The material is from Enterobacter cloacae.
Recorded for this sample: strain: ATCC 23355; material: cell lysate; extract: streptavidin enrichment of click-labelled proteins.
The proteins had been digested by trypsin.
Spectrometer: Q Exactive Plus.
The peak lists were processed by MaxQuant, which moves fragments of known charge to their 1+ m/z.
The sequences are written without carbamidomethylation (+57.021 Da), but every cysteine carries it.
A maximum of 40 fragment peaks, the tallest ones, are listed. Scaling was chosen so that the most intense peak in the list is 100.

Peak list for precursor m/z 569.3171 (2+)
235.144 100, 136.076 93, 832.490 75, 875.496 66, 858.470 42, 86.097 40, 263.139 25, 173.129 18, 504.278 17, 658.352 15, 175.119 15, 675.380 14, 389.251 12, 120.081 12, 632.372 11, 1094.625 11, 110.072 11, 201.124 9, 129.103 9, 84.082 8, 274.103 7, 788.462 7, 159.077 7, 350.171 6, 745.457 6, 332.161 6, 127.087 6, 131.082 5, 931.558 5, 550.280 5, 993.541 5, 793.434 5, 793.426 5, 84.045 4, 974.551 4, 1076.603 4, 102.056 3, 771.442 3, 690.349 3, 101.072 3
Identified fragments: 175.119 [y1 +R] | 389.251 [y3 +TI] | 504.278 [y4 +D] | 675.380 [y5 +K(+43.01)] | 788.462 [y6 +L] | 875.496 [y7 +S] | 263.139 [b2 +YV] | 350.171 [b3 +S] | 658.352 [y5-NH3] | 771.442 [y6-NH3] | 858.470 [y7-NH3] | 332.161 [b3-H2O] | 235.144 [a2] | 173.129 [internal SL-CO] | 201.124 [internal SL] | 86.097 [imm(L/I)] | 136.076 [imm(Y)]
Possible peptides:
1. YVSLK(+43.01)DTIR (prob. 90%)
Mods: carbamylation on K5; Calculated mass: 1136.6190 Da; Precursor error: +0.6 ppm; Matched intensity: 70%; Bond coverage: 6 of 8; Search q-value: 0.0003; From protein: ATP synthase subunit beta (atpD, A0ABD0BT61); Residues: 418-426; Observed mass: 1136.620 Da; Stretches of unproven order: Y1-V2, T7-I8